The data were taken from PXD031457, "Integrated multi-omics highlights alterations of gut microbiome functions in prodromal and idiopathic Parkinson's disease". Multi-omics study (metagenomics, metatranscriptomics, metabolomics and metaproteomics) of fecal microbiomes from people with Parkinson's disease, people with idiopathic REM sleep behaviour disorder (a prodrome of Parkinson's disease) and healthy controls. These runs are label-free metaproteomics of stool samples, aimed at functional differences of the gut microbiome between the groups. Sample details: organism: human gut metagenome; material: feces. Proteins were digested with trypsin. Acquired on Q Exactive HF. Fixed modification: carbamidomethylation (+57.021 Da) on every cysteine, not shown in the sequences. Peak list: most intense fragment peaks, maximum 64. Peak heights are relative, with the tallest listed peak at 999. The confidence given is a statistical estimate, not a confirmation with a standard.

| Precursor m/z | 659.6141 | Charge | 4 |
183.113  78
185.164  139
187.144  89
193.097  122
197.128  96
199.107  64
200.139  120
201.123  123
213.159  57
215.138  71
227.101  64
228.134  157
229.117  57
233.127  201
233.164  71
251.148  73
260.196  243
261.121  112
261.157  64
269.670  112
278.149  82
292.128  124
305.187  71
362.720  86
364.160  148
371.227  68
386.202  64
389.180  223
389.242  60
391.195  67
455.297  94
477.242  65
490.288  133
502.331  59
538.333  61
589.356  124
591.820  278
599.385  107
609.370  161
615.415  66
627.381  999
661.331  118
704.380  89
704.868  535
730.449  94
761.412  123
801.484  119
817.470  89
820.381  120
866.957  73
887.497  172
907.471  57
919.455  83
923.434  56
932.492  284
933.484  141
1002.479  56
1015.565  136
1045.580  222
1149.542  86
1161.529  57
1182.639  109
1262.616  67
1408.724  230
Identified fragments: b6 627.381; y12^2+ 704.868; y8 932.492; y10^2+ 591.820; y2 260.196; y12 1408.724; internal-PYQ 389.180; y9 1045.580; internal-PY-28 233.127; b8 887.497; b6-18 609.370; internal-IN 228.134; internal-PEH 364.160; internal-VI-28 185.164; b9 1015.565; y4 490.288; y5 589.356; internal-YQ 292.128; internal-VT 201.123; y13^2+ 761.412; internal-IN-28 200.139; b5-18^2+ 269.670; internal-PY 261.121; y10 1182.639; a6 599.385; b4 455.297; y6 704.380; y7 817.470; b7^2+ 362.720; internal-VT-18 183.113; internal-HL 251.148; b6-18^2+ 305.187; y3-18 371.227; internal-YQV 391.195; internal-IPEH 477.242; internal-NVTA 386.202; internal-PE-28 199.107; internal-PE 227.101; b5-18 538.333; y3 389.242; internal-VI 213.159; internal-LD 229.117
Matches:
1. KINVTAPYQVIPEHLDIDVTELK (0.99)
PTMs: none | Calculated mass: 2634.4269 Da | Precursor mass error: +0.2 ppm | Matched intensity: 78% | Bond coverage: 16 of 22 | Observed mass: 2634.427 Da